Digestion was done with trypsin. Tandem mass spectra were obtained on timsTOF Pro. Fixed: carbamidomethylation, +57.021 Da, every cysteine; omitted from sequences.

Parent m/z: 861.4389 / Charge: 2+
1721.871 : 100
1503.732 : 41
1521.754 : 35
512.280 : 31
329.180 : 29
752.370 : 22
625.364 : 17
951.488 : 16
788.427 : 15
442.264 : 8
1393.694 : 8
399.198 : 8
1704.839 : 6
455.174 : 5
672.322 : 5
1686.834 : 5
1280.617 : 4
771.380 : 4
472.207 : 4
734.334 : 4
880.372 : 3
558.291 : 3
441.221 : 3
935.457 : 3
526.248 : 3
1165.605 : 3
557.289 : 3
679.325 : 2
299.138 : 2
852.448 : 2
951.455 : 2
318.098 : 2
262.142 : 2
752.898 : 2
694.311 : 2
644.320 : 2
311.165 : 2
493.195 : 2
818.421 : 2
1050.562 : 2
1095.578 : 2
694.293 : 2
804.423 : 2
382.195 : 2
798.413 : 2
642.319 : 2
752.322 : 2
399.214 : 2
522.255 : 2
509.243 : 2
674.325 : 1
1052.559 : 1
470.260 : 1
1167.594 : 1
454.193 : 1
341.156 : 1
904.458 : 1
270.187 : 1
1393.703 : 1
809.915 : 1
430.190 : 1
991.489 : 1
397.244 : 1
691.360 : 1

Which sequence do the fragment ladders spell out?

Precursor at m/z 861.4389 and 2+, hence neutral mass 1720.863 Da.

y-ion ladder, read starting at the C-terminus, from H2O plus a proton (19.018):
y2 262.142: +243.124 = maybe D + K, or R + S; order not shown
y3 399.198: +137.056 = H
y4 512.280: +113.082 = L/I
y5 625.364: +113.084 = L/I
y6 788.427: +163.063 = Y
y7 951.488: +163.061 = Y
y8 1050.562: +99.074 = V
y9 1165.605: +115.043 = D
y10 1280.617: +115.012 = D
y11 1393.703: +113.086 = L/I
y12 1521.754: +128.051 = Q
From the final y ion to the whole peptide (MH+): 200.12 = maybe L/I + S, or T + V; order not shown

b series, reading in from the N-terminus, initial value a proton (1.007):
b ion 329.180: +328.173 = unidentified residues
b ion 442.264: +113.084 = L/I
b ion 557.289: +115.025 = D
b ion 672.322: +115.033 = D
b ion 771.380: +99.058 = V

So far the sequence reads [200.12 Da]QLDDVYYLLH[243.124 Da], with masses in place of the unread parts. Any L could be I.

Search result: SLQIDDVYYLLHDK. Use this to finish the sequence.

The gap of 200.12 is SL, calculated 200.116.
The gap of 243.124 is DK, calculated 243.122.
Peptide mass: 1720.867 Da (calculated).

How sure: 99%
Identified fragments: 1721.871 p; 1503.732 y12-18; 1521.754 y12; 512.280 y4; 329.180 b3; 752.370 y12-18(2+); 625.364 y5; 951.488 y7; 788.427 y6; 442.264 b4; 399.198 y3; 672.322 b6; 1280.617 y10; 771.380 b7; 1165.605 y9; 557.289 b5; 852.448 p-18(2+); 262.142 y2; 644.320 a6; 1050.562 y8; 470.260 internal-LQID; 1393.703 y11